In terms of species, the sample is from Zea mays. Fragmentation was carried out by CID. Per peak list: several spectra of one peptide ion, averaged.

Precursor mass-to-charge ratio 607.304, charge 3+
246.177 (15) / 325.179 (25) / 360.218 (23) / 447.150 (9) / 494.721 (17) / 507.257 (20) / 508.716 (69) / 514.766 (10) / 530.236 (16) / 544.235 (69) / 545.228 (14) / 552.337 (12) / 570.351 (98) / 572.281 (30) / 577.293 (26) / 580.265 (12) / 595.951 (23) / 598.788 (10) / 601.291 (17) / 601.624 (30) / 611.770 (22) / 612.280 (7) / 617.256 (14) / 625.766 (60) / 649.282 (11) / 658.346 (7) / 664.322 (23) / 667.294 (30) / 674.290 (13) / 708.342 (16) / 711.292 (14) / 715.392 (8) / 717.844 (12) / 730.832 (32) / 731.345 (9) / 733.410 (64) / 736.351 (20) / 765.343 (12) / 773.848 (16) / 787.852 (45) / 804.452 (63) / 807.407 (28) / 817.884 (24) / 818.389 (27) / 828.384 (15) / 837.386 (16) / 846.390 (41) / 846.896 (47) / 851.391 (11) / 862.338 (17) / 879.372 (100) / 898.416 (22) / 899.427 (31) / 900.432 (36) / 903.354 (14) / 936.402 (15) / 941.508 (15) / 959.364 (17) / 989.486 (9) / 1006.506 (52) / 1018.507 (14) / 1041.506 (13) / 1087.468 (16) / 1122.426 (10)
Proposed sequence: KGYGSSSPDHAYPINVK (high)
Chemical formula: C81H122N22O26
Calculated mass: 1818.8901 Da
Backbone bonds with an ion: 14 of 16
Fragment assignments:
246.177 (15) = y2 / 325.179 (25) = int. PIN / 360.218 (23) = y3 / 447.150 (9) = n/a / 494.721 (17) = n/a / 507.257 (20) = n/a / 508.716 (69) = b10++ / 514.766 (10) = n/a / 530.236 (16) = n/a / 544.235 (69) = b11++ / 545.228 (14) = n/a / 552.337 (12) = n/a / 570.351 (98) = y5 / 572.281 (30) = n/a / 577.293 (26) = y10++ / 580.265 (12) = b6 / 595.951 (23) = n/a / 598.788 (10) = n/a / 601.291 (17) = precursor-H2O+++ / 601.624 (30) = precursor-NH3+++ / 611.770 (22) = n/a / 612.280 (7) = n/a / 617.256 (14) = b12-NH3++ / 625.766 (60) = b12++ / 649.282 (11) = b7-H2O / 658.346 (7) = n/a / 664.322 (23) = y12++ / 667.294 (30) = b7 / 674.290 (13) = b13++ / 708.342 (16) = n/a / 711.292 (14) = n/a / 715.392 (8) = n/a / 717.844 (12) = n/a / 730.832 (32) = b14++ / 731.345 (9) = b14++ iso1 / 733.410 (64) = y6 / 736.351 (20) = y14++ / 765.343 (12) = n/a / 773.848 (16) = n/a / 787.852 (45) = b15++ / 804.452 (63) = y7 / 807.407 (28) = n/a / 817.884 (24) = y15++ / 818.389 (27) = y15++ iso1 / 828.384 (15) = b16-H2O++ / 837.386 (16) = b16++ / 846.390 (41) = y16++ / 846.896 (47) = y16++ iso1 / 851.391 (11) = n/a / 862.338 (17) = b9-NH3 / 879.372 (100) = b9 / 898.416 (22) = n/a / 899.427 (31) = n/a / 900.432 (36) = n/a / 903.354 (14) = n/a / 936.402 (15) = n/a / 941.508 (15) = y8 / 959.364 (17) = n/a / 989.486 (9) = n/a / 1006.506 (52) = n/a / 1018.507 (14) = n/a / 1041.506 (13) = n/a / 1087.468 (16) = b11 / 1122.426 (10) = n/a